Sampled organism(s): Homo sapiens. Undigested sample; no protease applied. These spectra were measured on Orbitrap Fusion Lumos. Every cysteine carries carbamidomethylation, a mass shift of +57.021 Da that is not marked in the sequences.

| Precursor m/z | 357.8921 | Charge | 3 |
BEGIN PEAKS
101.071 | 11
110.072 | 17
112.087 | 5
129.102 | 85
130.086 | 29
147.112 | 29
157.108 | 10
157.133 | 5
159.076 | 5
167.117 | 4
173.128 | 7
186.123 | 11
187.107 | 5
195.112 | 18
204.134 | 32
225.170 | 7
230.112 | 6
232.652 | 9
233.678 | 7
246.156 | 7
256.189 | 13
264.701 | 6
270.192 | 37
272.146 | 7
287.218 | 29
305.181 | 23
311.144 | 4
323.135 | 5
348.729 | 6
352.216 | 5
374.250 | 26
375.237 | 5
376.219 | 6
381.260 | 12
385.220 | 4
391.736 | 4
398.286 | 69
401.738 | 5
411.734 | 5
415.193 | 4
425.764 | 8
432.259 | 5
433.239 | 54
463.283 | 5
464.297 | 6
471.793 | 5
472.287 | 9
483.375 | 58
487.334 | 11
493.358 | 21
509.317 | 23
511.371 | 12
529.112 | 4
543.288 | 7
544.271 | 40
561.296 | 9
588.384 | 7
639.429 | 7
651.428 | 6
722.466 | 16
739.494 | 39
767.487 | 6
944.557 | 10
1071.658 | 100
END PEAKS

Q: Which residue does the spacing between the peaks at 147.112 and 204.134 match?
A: The gap comes to 57.022. The residue that fits is glycine (G), residue mass 57.021.

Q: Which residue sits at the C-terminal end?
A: Lysine, i.e. K.

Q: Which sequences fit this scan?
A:
1. RIKIQGATGK - near certain

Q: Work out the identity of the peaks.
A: precursor at 1071.66 | y1-H2O at 129.10 | b3 at 398.29 | a4 at 483.38 | y5 at 433.24 | y6-NH3 at 544.27 | a7 at 739.49 | b2 at 270.19 | y2 at 204.13 | y1-NH3 at 130.09 | y1 at 147.11 | y3 at 305.18 | b4-H2O at 493.36 | b4^2 at 256.19 | b3-NH3 at 381.26 | b4 at 511.37 | y2-H2O at 186.12 | Imm-Q at 101.07 | y6 at 561.30 | b8-H2O^2 at 425.76 | y6-H2O^2 at 272.15 | y6-H2O at 543.29 | b5 at 639.43 | b7 at 767.49 | y4 at 376.22 | b6^2 at 348.73 | GAT internal at 230.11 | Imm-R-NH3 at 112.09 | precursor-NH3^3 at 352.22 | b7-H2O^2 at 375.24 | y2-NH3 at 187.11 | TG internal at 159.08 | b9^2 at 463.28 | y8^2 at 401.74